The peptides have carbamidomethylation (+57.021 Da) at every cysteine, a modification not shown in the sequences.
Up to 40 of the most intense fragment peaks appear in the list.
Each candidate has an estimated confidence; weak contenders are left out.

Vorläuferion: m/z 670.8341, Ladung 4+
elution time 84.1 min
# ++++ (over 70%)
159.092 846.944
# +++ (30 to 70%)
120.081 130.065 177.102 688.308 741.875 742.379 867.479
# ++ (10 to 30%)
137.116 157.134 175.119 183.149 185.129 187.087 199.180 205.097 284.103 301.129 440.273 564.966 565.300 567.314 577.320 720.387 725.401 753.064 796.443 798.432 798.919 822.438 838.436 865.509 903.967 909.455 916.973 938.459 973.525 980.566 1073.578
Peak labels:
y1: 175.12
y3: 440.27
y6: 725.40
y7: 796.44
y8: 867.48
y9: 980.57
y13²⁺: 741.88
y15²⁺: 846.94
y15³⁺: 564.97
y16²⁺: 903.97
b6: 688.31
y15-NH3²⁺: 838.44
internal LA-CO: 157.13
internal LA: 185.13
internal WN: 301.13
Imm-W: 159.09
y15³⁺ 13C: 565.30
y13²⁺ 13C: 742.38
Best candidate: QCNTLAWNPLDSNWLAAGLDKHR, probability 99%
Mods: only the fixed ones | Intensity explained: 57% | Cleavages seen: 10 of 22 | Species: Homo sapiens | Stretches of unproven order: Q1-A6, P9-L10, D11-W14, G18-D20, K21-H22

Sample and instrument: Sample origin: Homo sapiens. Digest: trypsin. How were the ions fragmented? By HCD.